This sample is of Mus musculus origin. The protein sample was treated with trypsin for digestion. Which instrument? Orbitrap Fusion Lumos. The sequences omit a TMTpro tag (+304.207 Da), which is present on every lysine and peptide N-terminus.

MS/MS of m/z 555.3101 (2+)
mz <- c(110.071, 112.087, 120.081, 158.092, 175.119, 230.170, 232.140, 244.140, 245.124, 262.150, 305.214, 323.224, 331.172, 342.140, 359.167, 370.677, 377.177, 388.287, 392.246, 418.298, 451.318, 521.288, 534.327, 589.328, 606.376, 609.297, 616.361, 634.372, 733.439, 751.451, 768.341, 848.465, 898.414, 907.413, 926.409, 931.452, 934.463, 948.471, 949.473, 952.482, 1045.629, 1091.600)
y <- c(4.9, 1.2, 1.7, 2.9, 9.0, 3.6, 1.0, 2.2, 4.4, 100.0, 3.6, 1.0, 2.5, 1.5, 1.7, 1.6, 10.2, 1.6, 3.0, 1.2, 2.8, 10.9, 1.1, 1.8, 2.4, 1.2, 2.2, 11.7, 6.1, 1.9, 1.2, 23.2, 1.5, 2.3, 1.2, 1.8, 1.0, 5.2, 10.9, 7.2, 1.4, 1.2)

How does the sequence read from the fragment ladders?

The precursor ion (m/z 555.3101, charge 2+) has a neutral mass of 1108.606 Da.

y ladder, starting at 19.018 for water plus a proton, read from the C-terminus:
y1 175.119: +156.101 = R
y2 262.150: +87.031 = S
y3 377.177: +115.027 = tentatively D
y5 589.328: +212.151 = maybe L/I + V; order not shown
Last y ion to MH+: 520.28 = maybe C + L/I, or D + T, or E + S, after taking off the terminal +304.21; order not shown

b ladder, read from the N-terminal end, beginning with a proton (1.007):
b1 392.246: +391.239 = S with the terminal +304.21
b2 521.288: +129.042 = E
b3 634.372: +113.084 = L/I
b4 733.439: +99.067 = V
b5 848.465: +115.026 = tentatively D
Delta (MH+ - H2O - last b): 243.14 = maybe R + S; order not shown

So far the sequence reads SELV(115.026 Da)SR, with masses in place of the unread parts. Any L could be I.

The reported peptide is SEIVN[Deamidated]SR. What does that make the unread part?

N[Deamidated] accounts for the 115.026 gap (calc. 115.027).
The peptide's calculated mass is 1108.605 Da.

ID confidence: near certain, 99%
Identified fragments: immonium R-NH3 = 112.087, y_1-NH3 = 158.092, y_1 = 175.119, y_2-H2O = 244.140, y_2-NH3 = 245.124, y_2 = 262.150, whole tag = 305.214, y_3-H2O = 359.167, y_3 = 377.177, b_1 = 392.246, b_2 = 521.288, y_5 = 589.328, a_3 = 606.376, b_3-H2O = 616.361, b_3 = 634.372, b_4 = 733.439, b_5 = 848.465